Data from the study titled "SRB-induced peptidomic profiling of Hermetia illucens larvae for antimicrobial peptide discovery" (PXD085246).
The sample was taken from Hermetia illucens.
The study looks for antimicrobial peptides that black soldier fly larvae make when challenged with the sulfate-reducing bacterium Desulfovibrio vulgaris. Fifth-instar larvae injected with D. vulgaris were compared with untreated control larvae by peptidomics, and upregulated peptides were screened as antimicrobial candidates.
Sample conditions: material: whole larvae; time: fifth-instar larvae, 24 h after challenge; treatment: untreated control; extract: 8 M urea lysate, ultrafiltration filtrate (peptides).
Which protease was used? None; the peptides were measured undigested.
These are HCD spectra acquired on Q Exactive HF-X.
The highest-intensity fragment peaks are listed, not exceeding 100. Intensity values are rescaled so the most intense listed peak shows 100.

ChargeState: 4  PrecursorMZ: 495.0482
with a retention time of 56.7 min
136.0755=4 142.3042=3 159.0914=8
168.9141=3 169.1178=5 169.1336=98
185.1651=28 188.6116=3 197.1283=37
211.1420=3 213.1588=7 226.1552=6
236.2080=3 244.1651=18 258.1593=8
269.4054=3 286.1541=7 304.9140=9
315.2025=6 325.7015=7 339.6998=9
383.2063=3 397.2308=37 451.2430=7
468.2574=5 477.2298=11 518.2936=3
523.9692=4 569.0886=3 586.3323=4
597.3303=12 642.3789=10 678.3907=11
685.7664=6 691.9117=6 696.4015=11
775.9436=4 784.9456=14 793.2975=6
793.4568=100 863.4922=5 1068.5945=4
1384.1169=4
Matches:
  VIPVWVLGHLKEYKAPK (confidence 90%)
PTMs: none
Error: +1.3 ppm
Explained intensity: 22%
Cleavages seen: 7 of 16
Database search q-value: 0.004
Protein: phosphoglycerate mutase (2,3-diphosphoglycerate-dependent) (HERILL_LOCUS7017, A0A7R8YVS6)
Position in protein: 50-66
Taxon: Hermetia illucens
Observed mass: 1976.164 Da
Order not shown by the fragments: V1-I2, P3-V4, L7-L10, K11-K14, P16-K17
Assignments: 136.08 -> imm. Y, 159.09 -> imm. W, 185.17 -> a2+, 213.16 -> b2+, 226.16 -> y2-H2O+, 244.17 -> y2+, 315.20 -> y3+, 383.21 -> internal PVW, 642.38 -> y11++, 691.91 -> y12++, 775.94 -> y13-H2O++, 784.95 -> y13++, 863.49 -> y7+